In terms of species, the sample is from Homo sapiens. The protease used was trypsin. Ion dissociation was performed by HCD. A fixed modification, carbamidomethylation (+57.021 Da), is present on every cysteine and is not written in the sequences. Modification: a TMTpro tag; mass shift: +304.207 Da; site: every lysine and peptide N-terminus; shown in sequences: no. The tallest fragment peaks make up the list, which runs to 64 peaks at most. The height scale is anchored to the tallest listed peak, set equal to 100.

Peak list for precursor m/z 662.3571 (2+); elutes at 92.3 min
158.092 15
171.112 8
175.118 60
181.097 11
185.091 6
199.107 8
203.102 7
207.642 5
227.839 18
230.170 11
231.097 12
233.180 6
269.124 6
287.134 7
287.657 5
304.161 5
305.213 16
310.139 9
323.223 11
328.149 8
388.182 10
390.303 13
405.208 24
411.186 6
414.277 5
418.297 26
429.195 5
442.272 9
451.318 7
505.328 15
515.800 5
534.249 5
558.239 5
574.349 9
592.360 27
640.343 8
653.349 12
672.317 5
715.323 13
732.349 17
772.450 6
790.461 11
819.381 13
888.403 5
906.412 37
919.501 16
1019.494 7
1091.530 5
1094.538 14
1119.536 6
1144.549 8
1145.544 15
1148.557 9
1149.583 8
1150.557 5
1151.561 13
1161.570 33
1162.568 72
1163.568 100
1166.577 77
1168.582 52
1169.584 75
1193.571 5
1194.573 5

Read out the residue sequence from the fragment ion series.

With a charge of 2+, the precursor at m/z 662.3571 amounts to 1322.700 Da as a neutral molecule.

y ladder (C-terminus first), start = water + proton (19.018):
y1 175.118: +156.100 = R
y2 304.161: +129.043 = E
y3 405.208: +101.047 = T
y4 534.249: +129.041 = E
y6 732.349: +198.100 = a gap that could be P + T
y7 819.381: +87.032 = S
y8 906.412: +87.031 = S
Subtract the last y ion from the whole peptide (MH+): 417.29 = L/I with the terminal +304.21

b fragments, read from the N-terminus, starting with one proton (1.007):
b1 418.297: +417.290 = L/I with the terminal +304.21
b2 505.328: +87.031 = S
b3 592.360: +87.032 = S
b5 790.461: +198.101 = a gap that could be P + T
b6 919.501: +129.040 = E
b8 1149.583: +230.082 = a gap that could be E + T
Taking water and the last b ion from MH+ leaves 156.11 = R

These singly charged ions give only part of the sequence: LSS{198.101}ETER. L stands for leucine or isoleucine, which have the same mass.

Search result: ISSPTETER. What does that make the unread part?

198.101: PT, 198.100 by calculation
Its calculated mass is 1322.700 Da, and the precursor gives 1322.700.

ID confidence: 0.99
Peaks accounted for:
m/z 175.118: y1
m/z 304.161: y2
m/z 405.208: y3
m/z 534.249: y4
m/z 732.349: y6
m/z 819.381: y7
m/z 906.412: y8
m/z 418.297: b1
m/z 505.328: b2
m/z 592.360: b3
m/z 790.461: b5
m/z 919.501: b6
m/z 1149.583: b8
m/z 158.092: y1-17
m/z 287.134: y2-17
m/z 388.182: y3-17
m/z 715.323: y6-17
m/z 888.403: y8-18
m/z 574.349: b3-18
m/z 772.450: b5-18
m/z 390.303: a1
m/z 653.349: prec-18^2
m/z 310.139: int PTE-18
m/z 328.149: int PTE
m/z 429.195: int PTET
m/z 558.239: int PTETE
m/z 305.213: tag ion